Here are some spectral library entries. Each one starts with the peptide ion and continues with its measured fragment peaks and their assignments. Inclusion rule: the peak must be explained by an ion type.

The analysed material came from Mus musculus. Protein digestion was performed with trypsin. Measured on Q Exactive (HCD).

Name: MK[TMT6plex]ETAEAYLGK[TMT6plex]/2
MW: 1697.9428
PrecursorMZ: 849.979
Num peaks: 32
136.075 6 immonium Y
230.170 100 intact tag
376.275 28 y1
433.296 47 y2
461.307 2 a2
489.305 19 b2
546.380 28 y3
590.351 7 a3
618.347 18 b3
691.398 5 a4
709.442 25 y4
719.394 13 b4
762.436 10 a5
772.420 2 b5-H2O
780.480 24 y5
784.455 12 y10++
790.431 13 b5
840.972 10 prec-H2O++
891.476 9 a6
909.522 12 y6
919.473 34 b6
962.515 8 a7
980.560 12 y7
990.510 34 b7
1081.608 15 y8
1125.577 11 a8
1153.573 28 b8
1192.636 4 y9-H2O
1210.648 11 y9
1238.669 4 a9
1266.657 17 b9
1323.674 8 b10
Conf.: very high, 99%